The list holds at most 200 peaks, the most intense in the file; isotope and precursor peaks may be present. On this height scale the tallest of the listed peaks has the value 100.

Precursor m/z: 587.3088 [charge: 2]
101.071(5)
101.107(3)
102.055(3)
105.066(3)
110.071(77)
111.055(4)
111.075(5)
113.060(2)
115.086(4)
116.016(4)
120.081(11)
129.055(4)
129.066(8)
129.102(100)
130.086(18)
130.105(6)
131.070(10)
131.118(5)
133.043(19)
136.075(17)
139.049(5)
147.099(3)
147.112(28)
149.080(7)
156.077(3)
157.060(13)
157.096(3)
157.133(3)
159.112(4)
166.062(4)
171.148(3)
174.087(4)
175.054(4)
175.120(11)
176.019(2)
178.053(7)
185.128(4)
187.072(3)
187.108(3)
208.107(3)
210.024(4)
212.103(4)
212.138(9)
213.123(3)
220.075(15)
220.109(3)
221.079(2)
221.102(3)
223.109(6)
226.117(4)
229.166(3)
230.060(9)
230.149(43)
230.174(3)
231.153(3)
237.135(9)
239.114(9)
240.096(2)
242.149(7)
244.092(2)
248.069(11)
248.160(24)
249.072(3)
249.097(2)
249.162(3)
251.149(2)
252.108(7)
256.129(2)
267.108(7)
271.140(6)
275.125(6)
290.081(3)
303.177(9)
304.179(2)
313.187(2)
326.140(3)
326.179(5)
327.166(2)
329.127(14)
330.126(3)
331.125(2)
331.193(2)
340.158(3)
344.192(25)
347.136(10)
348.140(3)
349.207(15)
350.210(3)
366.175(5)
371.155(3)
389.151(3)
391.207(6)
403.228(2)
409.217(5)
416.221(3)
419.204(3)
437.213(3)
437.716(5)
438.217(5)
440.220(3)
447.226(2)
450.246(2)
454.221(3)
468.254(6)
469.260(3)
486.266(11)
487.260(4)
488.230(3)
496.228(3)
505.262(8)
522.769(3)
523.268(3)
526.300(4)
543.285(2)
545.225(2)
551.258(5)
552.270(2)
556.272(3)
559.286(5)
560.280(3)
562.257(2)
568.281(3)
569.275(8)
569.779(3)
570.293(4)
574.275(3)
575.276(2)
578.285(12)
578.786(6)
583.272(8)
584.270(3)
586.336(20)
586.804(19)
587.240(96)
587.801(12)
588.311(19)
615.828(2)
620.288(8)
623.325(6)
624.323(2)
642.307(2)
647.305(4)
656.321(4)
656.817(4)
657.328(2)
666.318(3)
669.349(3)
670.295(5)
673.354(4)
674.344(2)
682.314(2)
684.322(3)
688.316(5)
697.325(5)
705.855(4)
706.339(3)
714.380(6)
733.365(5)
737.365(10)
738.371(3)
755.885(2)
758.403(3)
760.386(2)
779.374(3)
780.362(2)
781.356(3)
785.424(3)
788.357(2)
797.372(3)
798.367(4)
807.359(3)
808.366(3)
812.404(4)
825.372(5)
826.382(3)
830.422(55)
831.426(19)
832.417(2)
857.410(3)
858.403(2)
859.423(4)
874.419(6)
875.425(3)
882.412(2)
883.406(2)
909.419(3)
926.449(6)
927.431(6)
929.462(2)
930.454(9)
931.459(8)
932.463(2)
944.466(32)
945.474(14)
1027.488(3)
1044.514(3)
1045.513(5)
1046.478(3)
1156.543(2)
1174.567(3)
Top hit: TKNPLDQETK
Chance of being right: 99%
Modified residues: none; Chemical formula: C49H84N14O19; Monoisotopic mass: 1172.6037 Da; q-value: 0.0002; Precursor neutral mass: 1172.603 Da; Order not shown by the fragments: T1-K2, Q7-E8
Marked peaks: 147.112 y(1), 248.160 y(2), 505.262 y(4), 620.288 y(5), 733.365 y(6), 830.422 y(7), 944.466 y(8), 230.149 b(2), 344.192 b(3), 669.349 b(6), 926.449 b(8), 129.102 y(1)-H2O, 130.086 y(1)-NH3, 488.230 y(4)-NH3, 812.404 y(7)-H2O, 927.431 y(8)-NH3, 212.138 b(2)-H2O, 213.123 b(2)-NH3, 326.179 b(3)-H2O, 327.166 b(3)-NH3, 909.419 b(8)-NH3, 583.272 int. PLDQE, 684.322 int. PLDQET, 101.071 Q immonium, 101.107 K immonium, 102.055 E immonium, 130.105 y(1)-H2O isotope, 231.153 b(2) isotope, 249.162 y(2) isotope, 584.270 int. PLDQE isotope, 831.426 y(7) isotope, 945.474 y(8) isotope

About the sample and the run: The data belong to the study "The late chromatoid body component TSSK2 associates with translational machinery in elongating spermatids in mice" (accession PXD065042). This sample is of Mus musculus origin. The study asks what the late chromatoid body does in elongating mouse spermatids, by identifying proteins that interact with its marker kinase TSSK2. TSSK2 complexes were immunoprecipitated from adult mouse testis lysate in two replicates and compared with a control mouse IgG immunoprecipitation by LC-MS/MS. The sample: strain: C57BL/6; material: testis lysate; treatment: anti-TSSK2 immunoprecipitation; extract: co-immunoprecipitation on Protein G beads. Digestion: trypsin. Spectra from Q Exactive HF, fragmentation method HCD.